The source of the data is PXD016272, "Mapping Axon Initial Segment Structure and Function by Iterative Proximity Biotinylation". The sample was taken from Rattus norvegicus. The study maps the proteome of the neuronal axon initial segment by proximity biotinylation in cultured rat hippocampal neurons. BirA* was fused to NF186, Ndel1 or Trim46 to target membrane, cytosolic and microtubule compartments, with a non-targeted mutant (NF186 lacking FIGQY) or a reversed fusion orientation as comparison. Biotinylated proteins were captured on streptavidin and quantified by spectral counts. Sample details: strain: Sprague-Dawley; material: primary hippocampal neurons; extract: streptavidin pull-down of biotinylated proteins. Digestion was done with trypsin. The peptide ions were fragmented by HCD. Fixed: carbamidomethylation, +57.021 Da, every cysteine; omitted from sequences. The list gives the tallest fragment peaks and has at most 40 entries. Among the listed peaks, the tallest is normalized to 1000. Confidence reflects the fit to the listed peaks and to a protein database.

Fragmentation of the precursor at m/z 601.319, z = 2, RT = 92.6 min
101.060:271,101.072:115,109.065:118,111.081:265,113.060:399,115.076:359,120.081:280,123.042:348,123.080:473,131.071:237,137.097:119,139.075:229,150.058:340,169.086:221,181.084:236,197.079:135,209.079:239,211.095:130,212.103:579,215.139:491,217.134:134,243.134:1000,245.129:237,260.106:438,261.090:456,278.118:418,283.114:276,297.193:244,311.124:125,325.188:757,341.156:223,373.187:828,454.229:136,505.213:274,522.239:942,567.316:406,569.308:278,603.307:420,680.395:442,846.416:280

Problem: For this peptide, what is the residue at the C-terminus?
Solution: M (methionine).

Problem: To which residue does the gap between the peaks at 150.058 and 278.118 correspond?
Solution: Gap of 128.060 observed, consistent with residue mass 128.059 for glutamine (Q).

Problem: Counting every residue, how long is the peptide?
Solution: Length: 10 residues.

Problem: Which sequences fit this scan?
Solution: ELIPNIPFQM, secure

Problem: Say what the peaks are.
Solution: b2 = 243.134, y4 = 522.239, int. PFQ = 373.187, int. IPN = 325.188, a2 = 215.139, y2-NH3 = 261.090, b6 = 680.395, y2-H2O = 260.106, y2 = 278.118, b5 = 567.316, y1 = 150.058, y7 = 846.416, imm F = 120.081, int. PNIPF = 569.308, y4-NH3 = 505.213, imm Q = 101.072

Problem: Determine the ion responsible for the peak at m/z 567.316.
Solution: m/z 567.316 is due to b5, that is, the first 5 residues (ELIPN), charge 1+.

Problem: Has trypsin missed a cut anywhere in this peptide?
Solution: No site was missed.